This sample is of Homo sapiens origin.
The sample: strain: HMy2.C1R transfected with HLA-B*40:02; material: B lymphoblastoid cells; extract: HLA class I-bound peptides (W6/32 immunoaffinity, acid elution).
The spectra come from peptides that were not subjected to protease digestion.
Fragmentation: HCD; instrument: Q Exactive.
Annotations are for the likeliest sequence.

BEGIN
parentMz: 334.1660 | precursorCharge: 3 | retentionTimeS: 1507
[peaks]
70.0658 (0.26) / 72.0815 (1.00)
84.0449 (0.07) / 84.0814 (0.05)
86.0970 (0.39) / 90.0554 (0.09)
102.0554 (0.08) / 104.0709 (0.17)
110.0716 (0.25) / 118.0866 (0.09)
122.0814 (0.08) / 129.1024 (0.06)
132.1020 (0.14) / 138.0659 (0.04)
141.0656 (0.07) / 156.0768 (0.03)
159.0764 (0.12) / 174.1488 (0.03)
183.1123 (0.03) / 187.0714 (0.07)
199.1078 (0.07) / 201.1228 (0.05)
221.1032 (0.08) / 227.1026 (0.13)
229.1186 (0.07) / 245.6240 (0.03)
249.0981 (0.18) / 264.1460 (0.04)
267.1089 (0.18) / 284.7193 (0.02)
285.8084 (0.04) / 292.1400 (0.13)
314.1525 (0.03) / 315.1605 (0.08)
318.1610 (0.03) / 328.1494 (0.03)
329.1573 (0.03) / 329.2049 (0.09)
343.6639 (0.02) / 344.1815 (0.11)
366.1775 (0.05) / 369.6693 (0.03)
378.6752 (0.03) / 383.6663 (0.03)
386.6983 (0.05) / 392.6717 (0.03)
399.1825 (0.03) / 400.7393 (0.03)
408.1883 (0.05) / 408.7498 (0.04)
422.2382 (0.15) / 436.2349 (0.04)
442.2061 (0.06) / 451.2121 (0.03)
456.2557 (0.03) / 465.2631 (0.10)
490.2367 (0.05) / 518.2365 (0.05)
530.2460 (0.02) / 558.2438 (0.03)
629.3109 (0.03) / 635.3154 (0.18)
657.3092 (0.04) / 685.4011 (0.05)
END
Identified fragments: 118.0866 is y1; 344.1815 is y3; 635.3154 is y6; 318.1610 is y6^2; 451.2121 is y8^2; 229.1186 is b2; 366.1775 is b3; 657.3092 is b6; 329.1573 is b6^2; 442.2061 is b8^2; 201.1228 is a2; 292.1400 is int. HPG; 518.2365 is int. PGHPE; 70.0658 is Imm-P; 72.0815 is Imm-V; 84.0449 is Imm-E-18; 102.0554 is Imm-E; 110.0716 is Imm-H
Best match: VEHPGHPEV
Reliability: 0.99
Modifications: none
Formula: C44H65N13O14
Calculated mass: 999.4774 Da
Error: -1.2 ppm
Intensity explained: 45%
From protein: Protein SON (SON, P18583)
Species: Homo sapiens
Observed mass: 999.476 Da